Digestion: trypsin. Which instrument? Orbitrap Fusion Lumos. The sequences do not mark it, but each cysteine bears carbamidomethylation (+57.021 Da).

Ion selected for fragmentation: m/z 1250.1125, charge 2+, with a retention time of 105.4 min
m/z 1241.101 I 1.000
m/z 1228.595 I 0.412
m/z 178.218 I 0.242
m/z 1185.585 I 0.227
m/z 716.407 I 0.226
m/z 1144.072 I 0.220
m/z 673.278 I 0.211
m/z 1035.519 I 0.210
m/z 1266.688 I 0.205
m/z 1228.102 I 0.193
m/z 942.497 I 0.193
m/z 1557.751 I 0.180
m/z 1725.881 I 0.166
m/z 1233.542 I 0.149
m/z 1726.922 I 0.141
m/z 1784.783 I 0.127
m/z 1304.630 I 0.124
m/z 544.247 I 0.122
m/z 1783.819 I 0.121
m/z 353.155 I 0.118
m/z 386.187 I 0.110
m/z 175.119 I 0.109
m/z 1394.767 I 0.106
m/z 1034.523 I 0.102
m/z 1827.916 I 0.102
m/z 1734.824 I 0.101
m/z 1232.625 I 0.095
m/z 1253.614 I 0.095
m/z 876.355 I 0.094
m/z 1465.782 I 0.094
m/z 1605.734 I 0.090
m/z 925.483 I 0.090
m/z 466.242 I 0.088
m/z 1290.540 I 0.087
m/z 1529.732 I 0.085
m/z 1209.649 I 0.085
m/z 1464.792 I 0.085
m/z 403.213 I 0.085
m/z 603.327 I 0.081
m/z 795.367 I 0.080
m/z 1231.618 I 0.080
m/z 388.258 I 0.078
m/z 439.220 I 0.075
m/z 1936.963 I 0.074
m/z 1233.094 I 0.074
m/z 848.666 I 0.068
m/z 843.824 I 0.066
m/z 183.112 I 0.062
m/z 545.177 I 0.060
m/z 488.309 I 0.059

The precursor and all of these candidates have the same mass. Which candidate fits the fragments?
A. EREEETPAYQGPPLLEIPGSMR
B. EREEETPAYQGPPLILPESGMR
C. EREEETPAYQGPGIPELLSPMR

Candidate C.

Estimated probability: 0.99
Fragment matches: 175.119 is y1, 386.187 is y3-NH3, 403.213 is y3, 544.247 is b4, 603.327 is y5, 673.278 is b5, 716.407 is y6, 925.483 is y8-NH3, 942.497 is y8, 1034.523 is y19-NH3²⁺, 1185.585 is y21²⁺, 1209.649 is y11, 1233.542 is b10, 1241.101 is p-H2O²⁺, 1266.688 is y12, 1290.540 is b11, 1394.767 is y13, 1725.881 is y16, 1783.819 is b16